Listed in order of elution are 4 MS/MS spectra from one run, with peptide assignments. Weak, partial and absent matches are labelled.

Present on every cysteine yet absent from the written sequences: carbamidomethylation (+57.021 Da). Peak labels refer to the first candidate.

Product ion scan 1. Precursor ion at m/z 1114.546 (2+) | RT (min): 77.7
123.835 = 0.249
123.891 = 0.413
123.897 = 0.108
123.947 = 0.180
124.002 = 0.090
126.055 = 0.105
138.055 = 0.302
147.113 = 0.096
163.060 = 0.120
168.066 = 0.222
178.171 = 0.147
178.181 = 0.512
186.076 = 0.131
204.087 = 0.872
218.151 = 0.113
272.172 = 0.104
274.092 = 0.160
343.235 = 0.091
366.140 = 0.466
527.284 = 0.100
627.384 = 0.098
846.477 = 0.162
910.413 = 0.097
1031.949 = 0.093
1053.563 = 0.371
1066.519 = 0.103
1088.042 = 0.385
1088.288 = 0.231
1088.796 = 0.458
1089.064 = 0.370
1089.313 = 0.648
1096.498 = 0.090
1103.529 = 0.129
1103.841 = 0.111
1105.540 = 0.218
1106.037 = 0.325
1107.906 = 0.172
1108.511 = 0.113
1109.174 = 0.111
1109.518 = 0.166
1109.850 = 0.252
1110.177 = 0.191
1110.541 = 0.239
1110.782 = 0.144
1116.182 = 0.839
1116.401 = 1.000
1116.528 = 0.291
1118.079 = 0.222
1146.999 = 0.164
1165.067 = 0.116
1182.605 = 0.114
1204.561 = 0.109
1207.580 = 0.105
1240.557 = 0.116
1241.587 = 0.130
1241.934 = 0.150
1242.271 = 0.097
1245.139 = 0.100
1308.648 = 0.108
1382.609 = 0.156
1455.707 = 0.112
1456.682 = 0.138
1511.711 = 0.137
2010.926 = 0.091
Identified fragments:
- 147.113: y1 +K
- 218.151: y2 +A
- 1382.609: y13
- 846.477: b7
- 2010.926: b18
- 1105.540: precursor-H2O++
- 1106.037: precursor-NH3++
Interpretation: KTEIFNIGLDEYANDATDAK
Probability: 60%
Other possibilities: none in contention

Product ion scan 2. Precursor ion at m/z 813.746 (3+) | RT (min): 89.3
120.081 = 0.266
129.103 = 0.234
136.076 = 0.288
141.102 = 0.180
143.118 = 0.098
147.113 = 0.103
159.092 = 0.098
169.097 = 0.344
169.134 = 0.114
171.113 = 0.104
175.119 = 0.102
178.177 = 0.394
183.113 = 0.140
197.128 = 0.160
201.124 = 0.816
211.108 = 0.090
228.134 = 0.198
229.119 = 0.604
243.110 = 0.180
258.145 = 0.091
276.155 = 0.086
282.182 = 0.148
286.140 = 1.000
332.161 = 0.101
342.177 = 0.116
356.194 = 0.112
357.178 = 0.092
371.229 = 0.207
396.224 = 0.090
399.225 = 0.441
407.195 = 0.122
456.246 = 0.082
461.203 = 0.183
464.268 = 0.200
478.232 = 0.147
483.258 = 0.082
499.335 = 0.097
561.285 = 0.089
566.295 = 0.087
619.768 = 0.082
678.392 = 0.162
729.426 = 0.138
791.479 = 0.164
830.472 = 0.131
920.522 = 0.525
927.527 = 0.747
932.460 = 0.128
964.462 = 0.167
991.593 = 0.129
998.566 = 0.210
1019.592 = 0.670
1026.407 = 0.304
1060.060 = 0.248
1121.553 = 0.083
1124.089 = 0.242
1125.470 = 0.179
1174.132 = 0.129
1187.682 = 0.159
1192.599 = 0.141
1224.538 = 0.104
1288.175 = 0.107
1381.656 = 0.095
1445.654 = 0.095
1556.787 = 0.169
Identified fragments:
- 147.113: y1 +K
- 276.155: y2 +E
- 407.195: y3 +M
- 478.232: y4 +A
- 1445.654: y13
- 964.462: y18++
- 229.119: b2 +DI
- 286.140: b3 +G
- 399.225: b4 +L
- 129.103: y1-H2O
- 461.203: y4-NH3
- 1381.656: y13-CH4SO
- 932.460: y18-CH4SO++
- 211.108: b2-H2O
- 201.124: a2
- 258.145: a3
- 371.229: a4
- 282.182: int IPA
- 396.224: int PAIN
- 483.258: int PAINS
Interpretation: DIGLIPAINSPGHMDAM[Oxidation]LVAMEK
Probability: 45%
Other possibilities: DIGLIPAINSPGHM[Oxidation]DAMLVAMEK (45%)

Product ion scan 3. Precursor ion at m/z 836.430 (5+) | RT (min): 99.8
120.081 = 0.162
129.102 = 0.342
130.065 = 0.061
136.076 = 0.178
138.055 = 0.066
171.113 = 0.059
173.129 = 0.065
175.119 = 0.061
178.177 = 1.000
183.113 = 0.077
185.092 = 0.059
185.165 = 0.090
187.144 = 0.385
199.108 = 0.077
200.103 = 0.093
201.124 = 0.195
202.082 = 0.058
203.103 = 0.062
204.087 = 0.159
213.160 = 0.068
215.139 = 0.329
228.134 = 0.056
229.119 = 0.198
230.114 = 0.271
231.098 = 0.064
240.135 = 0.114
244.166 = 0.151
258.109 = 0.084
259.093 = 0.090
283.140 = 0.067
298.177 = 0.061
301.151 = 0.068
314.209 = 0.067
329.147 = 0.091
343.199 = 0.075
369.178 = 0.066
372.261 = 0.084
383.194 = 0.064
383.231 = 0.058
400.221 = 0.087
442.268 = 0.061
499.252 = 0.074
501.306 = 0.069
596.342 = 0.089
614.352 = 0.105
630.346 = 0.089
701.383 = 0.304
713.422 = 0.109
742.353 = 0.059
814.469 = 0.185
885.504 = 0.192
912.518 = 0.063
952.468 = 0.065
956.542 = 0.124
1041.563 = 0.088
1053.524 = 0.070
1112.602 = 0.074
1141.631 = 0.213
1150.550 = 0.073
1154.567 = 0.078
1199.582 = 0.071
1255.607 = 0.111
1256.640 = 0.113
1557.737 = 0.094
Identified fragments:
- 244.166: y2 +PK
- 372.261: y3 +K
- 501.306: y4 +E
- 630.346: y5 +E
- 701.383: y6 +A
- 814.469: y7 +I
- 885.504: y8 +A
- 956.542: y9 +A
- 1141.631: y11 +GQ
- 215.139: b2 +TL
- 314.209: b3 +V
- 614.352: b6 +NSV
- 713.422: b7 +V
- 912.518: b9 +AQ
- 1041.563: b10 +E
- 1112.602: b11 +A
- 129.102: y1-H2O
- 596.342: b6-H2O
- 187.144: a2
- 283.140: int VNS-H2O
- 301.151: int VNS
- 329.147: int AQE
- 343.199: int TQI
- 400.221: int VNSV
- 442.268: int VTQI
Interpretation: TLVNSVVAQEAVTQIVEVGTM[Oxidation]VTHVGDENGQAAIAEEKPK
Probability: 90%
Other possibilities: none in contention
PTMs: oxidation on M21
Monoisotopic mass: 4177.1213 Da

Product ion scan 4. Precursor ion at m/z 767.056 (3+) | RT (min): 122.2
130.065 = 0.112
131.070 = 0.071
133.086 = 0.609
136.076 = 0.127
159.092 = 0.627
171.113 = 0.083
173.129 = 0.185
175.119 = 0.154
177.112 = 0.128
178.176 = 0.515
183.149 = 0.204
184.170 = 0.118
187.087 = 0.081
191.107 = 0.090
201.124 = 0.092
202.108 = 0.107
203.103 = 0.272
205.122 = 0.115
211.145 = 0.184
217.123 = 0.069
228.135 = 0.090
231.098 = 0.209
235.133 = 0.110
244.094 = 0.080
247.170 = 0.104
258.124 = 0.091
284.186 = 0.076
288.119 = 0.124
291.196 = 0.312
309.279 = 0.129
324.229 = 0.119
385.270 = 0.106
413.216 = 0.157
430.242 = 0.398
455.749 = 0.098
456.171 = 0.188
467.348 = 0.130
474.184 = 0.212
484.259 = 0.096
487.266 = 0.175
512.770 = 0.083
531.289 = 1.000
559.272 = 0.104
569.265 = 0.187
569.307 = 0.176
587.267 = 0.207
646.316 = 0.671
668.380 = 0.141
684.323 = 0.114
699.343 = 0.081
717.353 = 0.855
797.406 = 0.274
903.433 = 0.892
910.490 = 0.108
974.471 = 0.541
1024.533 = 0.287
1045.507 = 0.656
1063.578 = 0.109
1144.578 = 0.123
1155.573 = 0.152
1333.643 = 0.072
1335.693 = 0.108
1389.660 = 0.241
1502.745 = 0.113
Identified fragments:
- 175.119: y1 +R
- 430.242: y4 +PSA
- 531.289: y5 +T
- 646.316: y6 +D
- 717.353: y7 +A
- 903.433: y8 +W
- 974.471: y9 +A
- 1045.507: y10 +A
- 1144.578: y11 +V
- 1389.660: y14 +GGM
- 1502.745: y15 +I
- 231.098: b2 +TE
- 288.119: b3 +G
- 474.184: b5 +AD
- 587.267: b6 +I
- 684.323: b7 +P
- 797.406: b8 +I
- 910.490: b9 +I
- 1024.533: b11 +GG
- 1155.573: b12 +M
- 413.216: y4-NH3
- 699.343: y7-H2O
- 456.171: b5-H2O
- 203.103: a2
- 559.272: a6
- 171.113: int IG
- 183.149: int IP-CO
- 211.145: int IP
- 228.135: int IGG
- 244.094: int GAD
- 258.124: int AW
- 324.229: int IPI
- 159.092: immonium W
Interpretation: TEGADIPIIGGMVAAWADTPSAR
Probability: 99%
Other possibilities: none in contention
PTMs: none
Monoisotopic mass: 2298.1314 Da

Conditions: Enzyme: trypsin. Acquired on Orbitrap Fusion Lumos with HCD.